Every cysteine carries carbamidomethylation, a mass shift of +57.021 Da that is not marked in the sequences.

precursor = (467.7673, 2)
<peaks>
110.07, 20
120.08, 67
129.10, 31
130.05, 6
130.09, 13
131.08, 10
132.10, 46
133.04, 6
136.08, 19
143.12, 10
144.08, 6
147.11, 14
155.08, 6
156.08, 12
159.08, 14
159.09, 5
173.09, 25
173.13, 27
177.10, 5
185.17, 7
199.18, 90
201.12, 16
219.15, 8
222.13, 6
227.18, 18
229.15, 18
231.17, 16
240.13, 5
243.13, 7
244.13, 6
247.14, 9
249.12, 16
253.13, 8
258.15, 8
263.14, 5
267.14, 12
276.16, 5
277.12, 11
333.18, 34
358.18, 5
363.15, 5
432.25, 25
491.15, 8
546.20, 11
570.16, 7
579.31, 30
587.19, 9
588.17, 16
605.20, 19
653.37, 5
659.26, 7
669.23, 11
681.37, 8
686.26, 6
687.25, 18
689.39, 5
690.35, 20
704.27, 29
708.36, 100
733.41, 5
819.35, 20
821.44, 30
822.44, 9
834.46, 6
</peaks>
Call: LIEFVGEK
Estimated confidence: 99%
Modifications: none
Elemental formula: C44H71N9O13
Calculated mass: 933.5171 Da
Mass error: +3.1 ppm
Bond coverage: 7 of 7
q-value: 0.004
From protein: Cytochrome P450 2J5 isoform X1 (cyp2j20, A0A8M1PZ56)
Organism: Danio rerio
Neutral mass: 933.520 Da
Peak identities:
<peaks>
110.07, 20 (unassigned)
120.08, 67 (immonium F)
129.10, 31 (y1-H2O)
130.05, 6 (unassigned)
130.09, 13 (y1-NH3)
131.08, 10 (unassigned)
132.10, 46 (unassigned)
133.04, 6 (unassigned)
136.08, 19 (unassigned)
143.12, 10 (unassigned)
144.08, 6 (unassigned)
147.11, 14 (y1)
155.08, 6 (unassigned)
156.08, 12 (unassigned)
159.08, 14 (unassigned)
159.09, 5 (unassigned)
173.09, 25 (unassigned)
173.13, 27 (unassigned)
177.10, 5 (unassigned)
185.17, 7 (unassigned)
199.18, 90 (a2)
201.12, 16 (unassigned)
219.15, 8 (internal FV-CO)
222.13, 6 (unassigned)
227.18, 18 (b2)
229.15, 18 (unassigned)
231.17, 16 (unassigned)
240.13, 5 (unassigned)
243.13, 7 (internal IE)
244.13, 6 (unassigned)
247.14, 9 (internal FV)
249.12, 16 (internal EF-CO)
253.13, 8 (unassigned)
258.15, 8 (y2-H2O)
263.14, 5 (unassigned)
267.14, 12 (unassigned)
276.16, 5 (y2)
277.12, 11 (internal EF)
333.18, 34 (y3)
358.18, 5 (unassigned)
363.15, 5 (unassigned)
432.25, 25 (y4)
491.15, 8 (unassigned)
546.20, 11 (unassigned)
570.16, 7 (unassigned)
579.31, 30 (y5)
587.19, 9 (unassigned)
588.17, 16 (unassigned)
605.20, 19 (unassigned)
653.37, 5 (unassigned)
659.26, 7 (unassigned)
669.23, 11 (unassigned)
681.37, 8 (unassigned)
686.26, 6 (unassigned)
687.25, 18 (unassigned)
689.39, 5 (unassigned)
690.35, 20 (y6-H2O)
704.27, 29 (unassigned)
708.36, 100 (y6)
733.41, 5 (unassigned)
819.35, 20 (unassigned)
821.44, 30 (y7)
822.44, 9 (unassigned)
834.46, 6 (unassigned)
</peaks>

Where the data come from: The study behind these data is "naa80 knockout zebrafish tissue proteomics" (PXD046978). Sample species: Danio rerio. Zebrafish carrying CRISPR knockout alleles of naa80, the actin N-terminal acetyltransferase, were used to test whether Naa80 acetylates actins in vivo. Skeletal muscle, heart and gut from wild-type, heterozygous and homozygous (two allele) adult fish were analysed by shotgun proteomics to read actin N-terminal acetylation status. Peptides were produced with trypsin as the protease. For these measurements the instrument was Orbitrap Exploris 480 and fragmentation was done by HCD.